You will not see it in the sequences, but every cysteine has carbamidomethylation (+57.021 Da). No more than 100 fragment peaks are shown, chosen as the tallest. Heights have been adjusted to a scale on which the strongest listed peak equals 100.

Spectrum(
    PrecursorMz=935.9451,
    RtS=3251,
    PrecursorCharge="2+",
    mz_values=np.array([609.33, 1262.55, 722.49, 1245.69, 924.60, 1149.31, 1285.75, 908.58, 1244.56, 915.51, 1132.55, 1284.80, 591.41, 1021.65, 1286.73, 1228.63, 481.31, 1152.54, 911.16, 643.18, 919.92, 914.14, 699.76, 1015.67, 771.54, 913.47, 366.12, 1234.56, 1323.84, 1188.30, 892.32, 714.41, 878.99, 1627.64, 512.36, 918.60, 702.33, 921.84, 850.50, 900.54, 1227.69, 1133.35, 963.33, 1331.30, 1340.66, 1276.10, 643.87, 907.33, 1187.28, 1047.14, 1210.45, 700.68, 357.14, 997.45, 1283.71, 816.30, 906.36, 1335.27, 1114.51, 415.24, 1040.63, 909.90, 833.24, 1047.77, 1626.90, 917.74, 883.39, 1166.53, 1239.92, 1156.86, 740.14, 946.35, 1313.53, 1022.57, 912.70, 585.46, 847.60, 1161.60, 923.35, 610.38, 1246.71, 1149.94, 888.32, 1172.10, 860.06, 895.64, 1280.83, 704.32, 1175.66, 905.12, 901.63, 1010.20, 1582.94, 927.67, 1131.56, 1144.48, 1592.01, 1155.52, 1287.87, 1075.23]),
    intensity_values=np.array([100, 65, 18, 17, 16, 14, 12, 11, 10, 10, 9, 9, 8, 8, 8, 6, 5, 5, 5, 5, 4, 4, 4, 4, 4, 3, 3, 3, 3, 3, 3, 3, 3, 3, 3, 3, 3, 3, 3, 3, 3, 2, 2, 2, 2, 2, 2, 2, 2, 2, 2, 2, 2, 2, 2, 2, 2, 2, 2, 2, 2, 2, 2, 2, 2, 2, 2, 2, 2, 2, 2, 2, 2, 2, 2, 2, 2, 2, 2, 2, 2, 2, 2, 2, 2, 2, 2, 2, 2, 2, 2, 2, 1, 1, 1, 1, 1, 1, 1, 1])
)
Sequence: NEETNMMLWIPPGNPK
Reliability: very strong
Lower-ranked matches: nothing close
Intensity explained: 57%
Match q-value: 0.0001
Protein match: Uncharacterized protein (TB927.1.1210, Q4GZ98)
Species: Trypanosoma brucei
Residues whose order the peaks leave open: E2-M6, P12-N14, P15-K16
Explained peaks: y5 (512.36), y6 (609.33), y7 (722.49), y8 (908.58), y9 (1021.65), y10 (1152.54), y15²⁺ (878.99), b7 (850.50), b8 (963.33), b9 (1149.31), b10 (1262.55), b14 (1627.64), y6-H2O (591.41), b6-NH3 (702.33), b9-NH3 (1132.55), b10-H2O (1244.56), b10-NH3 (1245.69), a10 (1234.56), y6 M+1 (610.38), y9 M+1 (1022.57), b9-NH3 M+1 (1133.35), b10-NH3 M+1 (1246.71)

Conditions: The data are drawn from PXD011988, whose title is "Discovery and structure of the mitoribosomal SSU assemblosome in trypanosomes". Material from Trypanosoma brucei brucei TREU927 was analysed. Experimental condition: strain: TREU927; material: affinity-purified mitoribosomal small subunit assembly intermediate. Protein digestion was performed with trypsin. The mass spectrometer used for acquisition was LTQ Orbitrap Elite. Low-resolution MS/MS; allow 0.5 m/z on fragment masses.